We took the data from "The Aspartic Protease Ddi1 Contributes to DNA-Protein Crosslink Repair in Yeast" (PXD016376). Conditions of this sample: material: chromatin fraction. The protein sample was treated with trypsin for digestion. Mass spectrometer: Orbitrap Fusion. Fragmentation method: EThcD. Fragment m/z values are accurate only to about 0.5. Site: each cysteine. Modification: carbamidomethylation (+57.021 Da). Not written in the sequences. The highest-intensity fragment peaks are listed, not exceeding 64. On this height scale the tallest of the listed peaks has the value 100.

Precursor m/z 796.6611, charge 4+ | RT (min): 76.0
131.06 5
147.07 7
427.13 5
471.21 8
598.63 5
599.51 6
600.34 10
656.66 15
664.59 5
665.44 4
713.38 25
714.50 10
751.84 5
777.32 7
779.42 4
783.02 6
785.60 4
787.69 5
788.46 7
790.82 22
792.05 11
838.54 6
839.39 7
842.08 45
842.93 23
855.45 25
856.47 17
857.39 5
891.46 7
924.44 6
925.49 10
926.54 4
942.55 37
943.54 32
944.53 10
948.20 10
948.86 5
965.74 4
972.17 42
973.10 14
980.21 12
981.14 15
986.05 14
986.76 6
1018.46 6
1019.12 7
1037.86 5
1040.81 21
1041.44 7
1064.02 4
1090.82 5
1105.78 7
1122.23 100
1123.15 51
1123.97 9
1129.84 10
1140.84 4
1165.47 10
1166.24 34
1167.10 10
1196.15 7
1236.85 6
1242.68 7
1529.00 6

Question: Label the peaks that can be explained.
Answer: 147.07 -> y1 +K, 980.21 -> y16++, 1129.84 -> y18++ +YH, 948.20 -> y25+++, 986.05 -> y26+++ +L, 131.06 -> z1 +K, 471.21 -> z4 +NPE, 842.08 -> z14++, 972.17 -> z16++ +YP, 1040.81 -> z17++ +H, 1122.23 -> z18++ +Y, 1165.47 -> z19++ +S, 838.54 -> b9, 925.49 -> b10 +S, 855.45 -> c9, 942.55 -> c10 +S, 1242.68 -> c12 +YH, 600.34 -> c6 or z5, 713.38 -> c7 or z6

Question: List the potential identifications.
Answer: DLLAVAIAASYHYPEIEDLVDRIENPEK (very strong, 99%)

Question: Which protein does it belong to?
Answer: Large ribosomal subunit protein uL10 (RPP0, P05317), residues 245 to 272.

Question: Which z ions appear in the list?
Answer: z1, z4, z14, z16, z17, z18 and z19.

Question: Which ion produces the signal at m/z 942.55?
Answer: The ion observed at m/z 942.55 is c10. It represents the first 10 residues (DLLAVAIAAS), charge 1+.